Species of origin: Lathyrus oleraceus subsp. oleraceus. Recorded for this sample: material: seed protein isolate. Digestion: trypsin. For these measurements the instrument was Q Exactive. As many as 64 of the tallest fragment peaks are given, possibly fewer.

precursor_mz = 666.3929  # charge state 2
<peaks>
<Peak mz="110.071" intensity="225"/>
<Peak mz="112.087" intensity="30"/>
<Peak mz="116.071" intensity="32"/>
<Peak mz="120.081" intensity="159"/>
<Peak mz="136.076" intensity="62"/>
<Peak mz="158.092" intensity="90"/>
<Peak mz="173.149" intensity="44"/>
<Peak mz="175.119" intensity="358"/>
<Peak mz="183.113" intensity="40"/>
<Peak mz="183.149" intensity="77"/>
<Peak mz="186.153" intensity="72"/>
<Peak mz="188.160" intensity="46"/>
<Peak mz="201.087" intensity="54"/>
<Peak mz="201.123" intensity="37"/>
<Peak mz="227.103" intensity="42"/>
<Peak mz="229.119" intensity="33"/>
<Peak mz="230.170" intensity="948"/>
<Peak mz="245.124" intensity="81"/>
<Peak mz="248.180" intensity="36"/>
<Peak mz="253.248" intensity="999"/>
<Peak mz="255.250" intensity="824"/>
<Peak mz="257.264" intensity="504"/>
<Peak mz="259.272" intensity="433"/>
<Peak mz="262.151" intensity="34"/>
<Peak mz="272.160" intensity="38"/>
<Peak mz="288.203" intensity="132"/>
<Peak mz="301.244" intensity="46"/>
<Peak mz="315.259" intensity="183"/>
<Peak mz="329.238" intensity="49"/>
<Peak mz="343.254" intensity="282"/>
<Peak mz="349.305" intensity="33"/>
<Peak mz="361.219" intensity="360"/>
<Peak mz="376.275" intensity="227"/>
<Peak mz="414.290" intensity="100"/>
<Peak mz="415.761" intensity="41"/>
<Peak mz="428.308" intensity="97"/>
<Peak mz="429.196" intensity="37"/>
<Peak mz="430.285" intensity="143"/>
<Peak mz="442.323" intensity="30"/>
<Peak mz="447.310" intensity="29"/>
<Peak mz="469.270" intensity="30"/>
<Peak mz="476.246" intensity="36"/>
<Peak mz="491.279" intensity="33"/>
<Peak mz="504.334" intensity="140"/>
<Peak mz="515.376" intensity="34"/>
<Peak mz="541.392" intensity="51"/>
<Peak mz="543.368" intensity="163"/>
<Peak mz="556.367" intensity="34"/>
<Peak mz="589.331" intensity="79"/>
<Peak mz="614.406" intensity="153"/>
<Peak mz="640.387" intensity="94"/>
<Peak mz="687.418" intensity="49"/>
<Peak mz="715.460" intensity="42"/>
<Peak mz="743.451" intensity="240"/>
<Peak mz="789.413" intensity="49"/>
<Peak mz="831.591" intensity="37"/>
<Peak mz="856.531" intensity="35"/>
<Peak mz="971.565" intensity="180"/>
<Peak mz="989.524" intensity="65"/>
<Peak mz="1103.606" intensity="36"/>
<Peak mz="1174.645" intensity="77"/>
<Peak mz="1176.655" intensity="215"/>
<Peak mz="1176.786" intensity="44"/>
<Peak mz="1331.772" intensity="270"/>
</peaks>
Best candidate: (tmt)-LSLAELDVSR - almost certain, 99%
Mods: a TMT 6/10/11-plex tag on the N-terminus
Molecular formula: C55[13C]4H103N14[15N]O19
Calculated mass: 1330.7659 Da
Mass error: +4.0 ppm
Matched intensity: 42%
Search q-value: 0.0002
Organism: Pisum sativum
Stretches of unproven order: none
Ion assignments:
175.119  y1
262.151  y2
361.219  y3
476.246  y4
589.331  y5
789.413  y7
989.524  y9
343.254  b1
430.285  b2
543.368  b3
614.406  b4
743.451  b5
856.531  b6
971.565  b7
158.092  y1-NH3
245.124  y2-NH3
315.259  a1
515.376  a3
1331.772  parent
272.160  internal SLA
429.196  internal AELD
112.087  immonium R-NH3
230.170  intact tag